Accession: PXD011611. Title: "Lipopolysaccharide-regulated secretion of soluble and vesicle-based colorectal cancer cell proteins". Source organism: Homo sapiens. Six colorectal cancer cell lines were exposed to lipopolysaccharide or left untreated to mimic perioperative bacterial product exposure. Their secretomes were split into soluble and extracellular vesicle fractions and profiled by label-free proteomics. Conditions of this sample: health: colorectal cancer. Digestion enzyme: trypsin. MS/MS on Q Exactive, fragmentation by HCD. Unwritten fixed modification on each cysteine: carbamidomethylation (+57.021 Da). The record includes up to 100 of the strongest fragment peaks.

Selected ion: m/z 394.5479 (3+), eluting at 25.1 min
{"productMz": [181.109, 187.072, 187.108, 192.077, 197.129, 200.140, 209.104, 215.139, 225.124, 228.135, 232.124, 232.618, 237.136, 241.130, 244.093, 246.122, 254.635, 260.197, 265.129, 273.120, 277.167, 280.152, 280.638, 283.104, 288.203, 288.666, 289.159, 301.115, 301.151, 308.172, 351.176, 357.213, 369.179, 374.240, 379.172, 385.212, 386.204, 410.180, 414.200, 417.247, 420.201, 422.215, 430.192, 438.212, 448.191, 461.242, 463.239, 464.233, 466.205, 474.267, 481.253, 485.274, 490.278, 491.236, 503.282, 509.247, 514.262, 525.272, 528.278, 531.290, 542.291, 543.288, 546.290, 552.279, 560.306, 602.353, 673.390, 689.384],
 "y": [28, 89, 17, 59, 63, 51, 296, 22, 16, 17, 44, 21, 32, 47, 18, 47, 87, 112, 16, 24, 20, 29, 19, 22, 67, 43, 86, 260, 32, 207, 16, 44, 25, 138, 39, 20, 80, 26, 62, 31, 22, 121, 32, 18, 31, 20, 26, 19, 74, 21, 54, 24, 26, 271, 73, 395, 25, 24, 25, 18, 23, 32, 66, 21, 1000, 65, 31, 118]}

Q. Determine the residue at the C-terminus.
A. K, lysine.

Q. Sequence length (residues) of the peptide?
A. It has 11 residues.

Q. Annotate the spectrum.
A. 260.20: y2 +LK, 374.24: y3 +N, 503.28: y4 +E, 560.31: y5 +G, 673.39: y6 +L, 209.10: b2 +AH, 308.17: b3 +V, 422.22: b4 +N, 509.25: b5 +S, 357.21: y3-NH3, 485.27: y4-H2O, 542.29: y5-H2O, 491.24: b5-H2O, 246.12: b5-H2O++, 181.11: a2, 481.25: a5, 187.07: GE internal, 200.14: NL-CO internal, 228.14: NL internal, 237.14: HV internal, 244.09: EN internal, 283.10: GEN-H2O internal, 301.12: GEN internal, 301.15: VNS internal, 351.18: HVN internal, 414.20: LGEN internal, 438.21: HVNS internal

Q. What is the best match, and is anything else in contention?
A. AHVNSLGENLK - confident